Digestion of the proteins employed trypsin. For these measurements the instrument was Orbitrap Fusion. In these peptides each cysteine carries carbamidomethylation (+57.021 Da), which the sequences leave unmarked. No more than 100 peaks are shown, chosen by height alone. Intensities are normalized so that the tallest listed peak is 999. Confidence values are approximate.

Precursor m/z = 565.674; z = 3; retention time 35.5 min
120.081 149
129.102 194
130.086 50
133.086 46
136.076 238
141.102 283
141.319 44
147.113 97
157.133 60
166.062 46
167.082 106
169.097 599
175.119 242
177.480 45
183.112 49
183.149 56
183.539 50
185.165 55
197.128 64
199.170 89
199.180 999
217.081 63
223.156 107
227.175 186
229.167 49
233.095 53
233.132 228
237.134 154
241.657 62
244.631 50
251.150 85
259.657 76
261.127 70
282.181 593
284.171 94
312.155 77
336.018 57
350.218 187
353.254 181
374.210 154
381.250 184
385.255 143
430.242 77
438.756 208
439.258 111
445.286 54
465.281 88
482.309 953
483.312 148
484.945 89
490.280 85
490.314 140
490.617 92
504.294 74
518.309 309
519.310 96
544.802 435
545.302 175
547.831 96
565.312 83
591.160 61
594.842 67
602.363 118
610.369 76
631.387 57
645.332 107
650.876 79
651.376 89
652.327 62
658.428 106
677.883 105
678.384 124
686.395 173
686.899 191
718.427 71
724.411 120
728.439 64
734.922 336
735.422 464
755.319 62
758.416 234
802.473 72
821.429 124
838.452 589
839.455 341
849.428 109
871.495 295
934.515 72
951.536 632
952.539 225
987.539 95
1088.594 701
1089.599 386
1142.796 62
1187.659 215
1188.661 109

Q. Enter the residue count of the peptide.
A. Peptide length = 15 residues.

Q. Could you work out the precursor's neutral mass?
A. That works out to 1694.000 Da: (m/z − 1.00728) × 3.

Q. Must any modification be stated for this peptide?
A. No.

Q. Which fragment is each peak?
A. 141.102: internal-PA-CO, 169.097: internal-PA, 175.119: y1, 199.180: a2, 223.156: internal-HI-CO, 227.175: b2, 237.134: internal-VH, 241.657: y4(2+), 251.150: internal-HI, 282.181: internal-LPA, 350.218: internal-IVH, 381.250: internal-PAIV, 385.255: y3, 465.281: y4-NH3, 482.309: y4, 483.312: y4 isotope, 490.280: y13(3+), 490.617: y13(3+) isotope, 518.309: internal-PAIVH, 519.310: internal-PAIVH isotope, 544.802: y9(2+), 545.302: y9(2+) isotope, 610.369: y5, 631.387: internal-PAIVHI, 650.876: y11(2+), 651.376: y11(2+) isotope, 677.883: y12-NH3(2+), 678.384: y12-NH3(2+) isotope, 686.395: y12(2+), 686.899: y12(2+) isotope, 724.411: y6, 734.922: y13(2+), 735.422: y13(2+) isotope, 821.429: y7-NH3, 838.452: y7, 839.455: y7 isotope, 934.515: y8-NH3, 951.536: y8, 952.539: y8 isotope, 1088.594: y9, 1089.599: y9 isotope, 1187.659: y10, 1188.661: y10 isotope

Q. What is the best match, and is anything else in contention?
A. ILPAIVHINNQPPIR
Confidence: 99%